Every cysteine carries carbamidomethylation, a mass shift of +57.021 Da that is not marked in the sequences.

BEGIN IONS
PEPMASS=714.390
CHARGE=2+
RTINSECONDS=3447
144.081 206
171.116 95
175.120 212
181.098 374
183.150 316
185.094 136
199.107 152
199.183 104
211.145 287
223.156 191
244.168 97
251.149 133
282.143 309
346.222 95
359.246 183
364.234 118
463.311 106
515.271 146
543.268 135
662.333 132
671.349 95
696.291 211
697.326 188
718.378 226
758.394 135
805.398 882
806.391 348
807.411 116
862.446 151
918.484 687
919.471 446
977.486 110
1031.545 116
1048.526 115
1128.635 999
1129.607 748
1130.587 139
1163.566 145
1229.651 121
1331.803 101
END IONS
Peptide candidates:
1. PTTPIISGGMNALR (confidence 0.99)
Modified residues: none
Calculated monoisotopic mass: 1426.7602 Da
Stretches of unproven order: P1-T2, P4-I5, G8-N11, A12-L13
Fragment matches: 171.116 a_2 | 175.120 y_1 | 181.098 b_2-H2O | 183.150 int. PI-CO | 199.107 b_2 | 211.145 int. PI | 282.143 b_3-H2O | 359.246 y_3 | 718.378 y_7 | 805.398 y_8 | 918.484 y_9 | 1128.635 y_11 | 1229.651 y_12

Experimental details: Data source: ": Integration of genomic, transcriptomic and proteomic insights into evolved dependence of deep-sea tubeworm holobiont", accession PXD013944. The sample: organism: Paraescarpia echinospica with endosymbiont; material: trophosome; setting: deep-sea cold seep. The peptides result from digestion with trypsin. Instrument: LTQ Orbitrap.